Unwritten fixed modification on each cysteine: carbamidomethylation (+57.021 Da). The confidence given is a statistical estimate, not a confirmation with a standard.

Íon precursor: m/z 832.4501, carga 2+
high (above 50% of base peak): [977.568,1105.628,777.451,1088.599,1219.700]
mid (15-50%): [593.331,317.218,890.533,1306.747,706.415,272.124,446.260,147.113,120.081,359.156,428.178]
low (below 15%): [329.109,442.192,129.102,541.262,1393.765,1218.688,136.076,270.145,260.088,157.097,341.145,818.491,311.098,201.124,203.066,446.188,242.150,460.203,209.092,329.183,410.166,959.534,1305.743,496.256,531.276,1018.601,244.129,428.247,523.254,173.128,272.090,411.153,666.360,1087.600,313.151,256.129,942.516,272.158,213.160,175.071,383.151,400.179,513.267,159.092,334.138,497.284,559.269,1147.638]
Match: VGDSSIQSLALFEGIK 0.99
Precursor error: +1.7 ppm
Explained intensity: 71%
Bond coverage: 13 of 15
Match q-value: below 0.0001
Source protein: Rhodanese domain-containing protein (SMACR_06896, A0A8S8ZRY5)
Protein's organism: Sordaria macrospora
Neutral mass: 1662.886 Da
Explained peaks: 147.113 is y1 +K, 317.218 is y3 +GI, 446.260 is y4 +E, 593.331 is y5 +F, 706.415 is y6 +L, 777.451 is y7 +A, 890.533 is y8 +L, 977.568 is y9 +S, 1105.628 is y10 +Q, 1305.743 is y12 +SI, 157.097 is b2 +VG, 272.124 is b3 +D, 359.156 is b4 +S, 446.188 is b5 +S, 559.269 is b6 +I, 428.247 is y4-H2O, 1088.599 is y10-NH3, 341.145 is b4-H2O, 428.178 is b5-H2O, 541.262 is b6-H2O, 129.102 is a2, 244.129 is a3, 531.276 is a6, 173.128 is internal SI-CO, 175.071 is internal SS, 201.124 is internal SI, 203.066 is internal DS, 242.150 is internal IQ, 260.088 is internal GDS, 272.158 is internal SLA, 329.183 is internal SIQ, 334.138 is internal FEG, 120.081 is immonium F

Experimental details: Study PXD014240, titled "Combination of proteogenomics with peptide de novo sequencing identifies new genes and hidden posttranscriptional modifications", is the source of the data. Sample organism: Sordaria macrospora. Sample details: strain: R19027 (wild type); genotype: wild type; genome: PRJNA391581; material: mycelium; time: 7 days; medium: BMM liquid medium; method: trypsin digestion, pH 8. Peptides were generated by digestion with trypsin.